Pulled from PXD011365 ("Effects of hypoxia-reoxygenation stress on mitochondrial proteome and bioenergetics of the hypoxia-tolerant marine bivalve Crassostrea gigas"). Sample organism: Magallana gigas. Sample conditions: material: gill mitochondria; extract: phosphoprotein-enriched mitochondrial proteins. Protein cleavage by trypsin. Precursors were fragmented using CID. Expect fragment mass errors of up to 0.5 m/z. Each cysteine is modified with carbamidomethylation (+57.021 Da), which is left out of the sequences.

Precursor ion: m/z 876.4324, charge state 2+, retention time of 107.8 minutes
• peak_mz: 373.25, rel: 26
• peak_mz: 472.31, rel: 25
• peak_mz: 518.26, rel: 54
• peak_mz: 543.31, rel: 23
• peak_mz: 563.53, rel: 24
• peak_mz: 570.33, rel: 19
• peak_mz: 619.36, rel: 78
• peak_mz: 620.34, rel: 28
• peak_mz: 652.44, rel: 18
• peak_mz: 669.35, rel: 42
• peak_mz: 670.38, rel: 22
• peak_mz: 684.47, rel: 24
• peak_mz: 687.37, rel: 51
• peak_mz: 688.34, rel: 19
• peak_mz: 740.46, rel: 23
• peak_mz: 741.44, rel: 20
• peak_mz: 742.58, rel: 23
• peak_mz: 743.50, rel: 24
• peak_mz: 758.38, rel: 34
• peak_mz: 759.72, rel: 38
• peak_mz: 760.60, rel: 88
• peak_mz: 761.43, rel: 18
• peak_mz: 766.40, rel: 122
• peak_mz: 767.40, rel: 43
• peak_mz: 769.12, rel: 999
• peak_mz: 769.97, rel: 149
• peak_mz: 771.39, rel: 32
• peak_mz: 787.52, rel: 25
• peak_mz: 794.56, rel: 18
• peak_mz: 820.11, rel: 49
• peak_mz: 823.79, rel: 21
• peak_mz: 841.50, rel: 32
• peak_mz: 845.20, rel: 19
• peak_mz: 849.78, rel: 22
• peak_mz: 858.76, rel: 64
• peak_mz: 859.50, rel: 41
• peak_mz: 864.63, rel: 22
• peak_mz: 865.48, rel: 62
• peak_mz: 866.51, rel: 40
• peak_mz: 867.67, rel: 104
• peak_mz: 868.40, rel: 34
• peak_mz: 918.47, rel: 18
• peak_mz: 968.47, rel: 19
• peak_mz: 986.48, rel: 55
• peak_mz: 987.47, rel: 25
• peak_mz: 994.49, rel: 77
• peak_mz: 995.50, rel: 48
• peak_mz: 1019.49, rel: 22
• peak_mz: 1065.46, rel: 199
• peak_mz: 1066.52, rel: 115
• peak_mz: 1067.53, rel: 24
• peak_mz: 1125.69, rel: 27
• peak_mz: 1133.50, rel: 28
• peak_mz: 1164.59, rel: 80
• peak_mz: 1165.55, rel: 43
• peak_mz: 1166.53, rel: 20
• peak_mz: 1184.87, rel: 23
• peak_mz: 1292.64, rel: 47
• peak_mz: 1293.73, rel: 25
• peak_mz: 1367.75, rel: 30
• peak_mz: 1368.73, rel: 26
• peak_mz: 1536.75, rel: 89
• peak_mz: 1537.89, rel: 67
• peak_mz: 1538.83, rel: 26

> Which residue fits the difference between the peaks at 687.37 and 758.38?
Peak-to-peak difference 71.01; matches alanine (A), residue mass 71.04.

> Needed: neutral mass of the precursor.
1750.850 Da, from (m/z − 1.00728) × 2.

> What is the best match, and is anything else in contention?
1. SQPFQVAEVFTGQEGK | 0.99

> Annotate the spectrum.
m/z 518.26: y_5
m/z 619.36: y_6 +T
m/z 766.40: y_7 +F
m/z 865.48: y_8 +V
m/z 994.49: y_9 +E
m/z 1065.46: y_10 +A
m/z 1164.59: y_11 +V
m/z 1292.64: y_12 +Q
m/z 1536.75: y_14 +PF
m/z 769.12: y_14(2+)
m/z 687.37: b_6
m/z 758.38: b_7 +A
m/z 986.48: b_9 +EV
m/z 1133.50: b_10 +F
m/z 570.33: b_5-H2O
m/z 669.35: b_6-H2O
m/z 740.46: b_7-H2O
m/z 968.47: b_9-H2O
m/z 859.50: a_8
m/z 867.67: parent-H2O(2+)
m/z 620.34: y_6 13C
m/z 688.34: b_6 13C
m/z 767.40: y_7 13C
m/z 866.51: y_8 13C
m/z 987.47: b_9 13C
m/z 995.50: y_9 13C
m/z 1066.52: y_10 13C
m/z 1165.55: y_11 13C
m/z 1293.73: y_12 13C
m/z 1537.89: y_14 13C

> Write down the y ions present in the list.
y5, y6, y7, y8, y9, y10, y11, y12 and y14.

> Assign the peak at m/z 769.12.
m/z 769.12 is y_14(2+): the last 14 residues (PFQVAEVFTGQEGK), charge 2+.

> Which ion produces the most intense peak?
Identity of m/z 769.12: y_14(2+) - the last 14 residues (PFQVAEVFTGQEGK), charge 2+.

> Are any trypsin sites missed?
No missed cleavages.